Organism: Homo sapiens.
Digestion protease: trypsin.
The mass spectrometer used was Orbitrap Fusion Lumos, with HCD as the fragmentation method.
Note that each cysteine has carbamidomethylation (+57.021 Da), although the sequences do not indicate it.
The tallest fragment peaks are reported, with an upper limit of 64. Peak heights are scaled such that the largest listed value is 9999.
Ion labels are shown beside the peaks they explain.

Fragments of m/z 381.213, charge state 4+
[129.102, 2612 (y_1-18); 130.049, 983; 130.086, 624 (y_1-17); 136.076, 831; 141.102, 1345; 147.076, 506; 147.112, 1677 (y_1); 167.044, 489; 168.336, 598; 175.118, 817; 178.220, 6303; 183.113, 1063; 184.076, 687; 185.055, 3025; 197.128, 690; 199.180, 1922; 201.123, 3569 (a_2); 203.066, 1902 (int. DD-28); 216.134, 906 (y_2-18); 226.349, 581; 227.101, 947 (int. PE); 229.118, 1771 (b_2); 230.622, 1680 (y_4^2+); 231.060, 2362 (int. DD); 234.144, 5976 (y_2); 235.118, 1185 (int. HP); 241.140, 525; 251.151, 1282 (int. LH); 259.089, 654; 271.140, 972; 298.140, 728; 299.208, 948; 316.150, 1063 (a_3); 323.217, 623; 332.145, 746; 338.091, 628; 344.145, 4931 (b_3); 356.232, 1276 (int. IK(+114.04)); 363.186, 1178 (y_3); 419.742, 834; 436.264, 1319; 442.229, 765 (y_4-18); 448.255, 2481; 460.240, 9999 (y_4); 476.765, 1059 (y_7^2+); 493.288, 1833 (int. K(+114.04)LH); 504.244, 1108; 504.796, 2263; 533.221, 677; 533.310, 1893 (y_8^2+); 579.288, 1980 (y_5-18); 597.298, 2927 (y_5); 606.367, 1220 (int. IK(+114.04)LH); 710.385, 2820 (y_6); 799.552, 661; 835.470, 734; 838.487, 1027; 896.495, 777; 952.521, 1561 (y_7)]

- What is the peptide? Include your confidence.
  IDDLIK(+114.04)LHPESK
Probability: 0.99
Other contenders: -

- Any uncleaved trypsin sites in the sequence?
  Count: 0.

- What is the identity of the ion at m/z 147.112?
  The ion at m/z 147.112 is y_1, corresponding to the last residue (K), charge 1+.

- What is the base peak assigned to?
  That's y_4 at m/z 460.240, in other words the last 4 residues (PESK), charge 1+.